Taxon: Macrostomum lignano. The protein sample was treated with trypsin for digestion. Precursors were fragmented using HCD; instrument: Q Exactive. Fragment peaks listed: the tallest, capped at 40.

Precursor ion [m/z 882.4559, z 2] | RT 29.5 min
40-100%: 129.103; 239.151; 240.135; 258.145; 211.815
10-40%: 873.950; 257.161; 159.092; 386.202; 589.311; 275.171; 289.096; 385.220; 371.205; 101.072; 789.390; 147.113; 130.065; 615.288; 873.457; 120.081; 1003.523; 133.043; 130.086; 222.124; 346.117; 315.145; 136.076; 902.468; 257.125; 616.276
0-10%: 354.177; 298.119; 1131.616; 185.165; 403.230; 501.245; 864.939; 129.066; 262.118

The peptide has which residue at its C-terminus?
The residue is lysine (K).

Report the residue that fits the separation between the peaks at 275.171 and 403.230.
Peak-to-peak difference 128.059; matches glutamine (Q), residue mass 128.059.

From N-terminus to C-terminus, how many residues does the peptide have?
14 residues.

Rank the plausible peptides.
1) QKNFDKTLAEWQQK, probability 0.99

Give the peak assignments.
{"a(1)": 101.07, "imm(F)": 120.08, "y(1)-H2O": 129.10, "y(1)-NH3": 130.09, "y(1)": 147.11, "imm(W)": 159.09, "b(2)-H2O": 239.15, "b(2)-NH3": 240.14, "int. QQ": 257.13, "b(2)": 257.16, "y(2)-NH3": 258.15, "int. NF": 262.12, "y(2)": 275.17, "int. WQ": 315.15, "b(3)-NH3": 354.18, "b(3)": 371.21, "y(3)-H2O": 385.22, "y(3)-NH3": 386.20, "y(3)": 403.23, "b(4)-NH3": 501.25, "y(4)": 589.31, "b(5)-H2O": 615.29, "b(5)-NH3": 616.28, "y(6)": 789.39, "p-H2O 2+": 873.46, "p-NH3 2+": 873.95, "y(7)": 902.47, "y(8)": 1003.52, "y(9)": 1131.62}

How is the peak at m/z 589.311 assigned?
m/z 589.311 is labelled y(4), which refers to the last 4 residues (WQQK), charge 1+.

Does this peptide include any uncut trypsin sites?
Yes, 2: after K2 and K6.

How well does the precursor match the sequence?
Calculated m/z: 882.4574; error: -1.7 ppm.